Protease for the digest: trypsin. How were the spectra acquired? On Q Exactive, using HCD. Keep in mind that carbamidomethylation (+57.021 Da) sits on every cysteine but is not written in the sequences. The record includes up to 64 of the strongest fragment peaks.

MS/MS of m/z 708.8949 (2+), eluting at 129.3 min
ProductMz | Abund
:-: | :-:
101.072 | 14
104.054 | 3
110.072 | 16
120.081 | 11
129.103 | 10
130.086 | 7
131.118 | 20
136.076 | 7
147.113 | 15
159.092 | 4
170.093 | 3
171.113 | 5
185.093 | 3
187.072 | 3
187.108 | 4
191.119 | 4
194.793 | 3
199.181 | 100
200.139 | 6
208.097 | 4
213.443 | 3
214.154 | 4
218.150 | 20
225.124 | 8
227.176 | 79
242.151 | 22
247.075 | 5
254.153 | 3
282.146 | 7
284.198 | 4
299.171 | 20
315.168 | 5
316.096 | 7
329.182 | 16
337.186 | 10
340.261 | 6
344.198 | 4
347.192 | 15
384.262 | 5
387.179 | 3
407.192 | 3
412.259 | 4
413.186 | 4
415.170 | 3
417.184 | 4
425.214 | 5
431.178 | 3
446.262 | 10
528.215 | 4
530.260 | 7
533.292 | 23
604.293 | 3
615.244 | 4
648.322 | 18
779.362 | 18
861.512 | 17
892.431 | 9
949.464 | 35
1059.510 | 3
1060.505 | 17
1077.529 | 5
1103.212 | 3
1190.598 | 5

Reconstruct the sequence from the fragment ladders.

At charge 2+, a precursor m/z of 708.8949 gives a neutral mass of 1415.775 Da.

y series, C-terminal residue first, counted from water plus a proton (19.018):
y1 147.113: +128.095 = K
y2 218.150: +71.037 = A
y3 347.192: +129.042 = E
y4 446.262: +99.070 = V
y5 533.292: +87.030 = S
y6 648.322: +115.030 = D
y7 779.362: +131.040 = M
y8 892.431: +113.069 = L/I
y9 949.464: +57.033 = G
y10 1077.529: +128.065 = Q
y11 1190.598: +113.069 = L/I
From the last y ion to the whole peptide (MH+): 226.18 = a mass that would fit L/I + L/I

From a start of one proton (1.007), the b ions read from the N-terminal end:
b2 227.176: +226.169 = a mass that would fit L/I + L/I
b3 340.261: +113.085 = L/I

Sequence with mass gaps: [226.169]LQGLMDSVEAK. Read L as L or I.

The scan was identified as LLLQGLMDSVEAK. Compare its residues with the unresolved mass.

The gap of 226.169 is LL, calculated 226.168.
The whole peptide comes to 1415.769 Da, against 1415.775 measured.

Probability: 0.99
Labelled peaks: 147.11 y1; 218.15 y2; 347.19 y3; 446.26 y4; 533.29 y5; 648.32 y6; 779.36 y7; 892.43 y8; 949.46 y9; 1077.53 y10; 1190.60 y11; 227.18 b2; 340.26 b3; 129.10 y1-H2O; 130.09 y1-NH3; 200.14 y2-H2O; 329.18 y3-H2O; 1059.51 y10-H2O; 1060.51 y10-NH3; 530.26 y10-H2O²⁺; 199.18 a2; 171.11 int GL; 187.11 int SV; 214.15 int LQ-CO; 242.15 int LQ; 247.08 int MD; 299.17 int LQG; 412.26 int LLQG; 417.18 int GLMD; 431.18 int DSVE; 101.07 Q immonium; 104.05 M immonium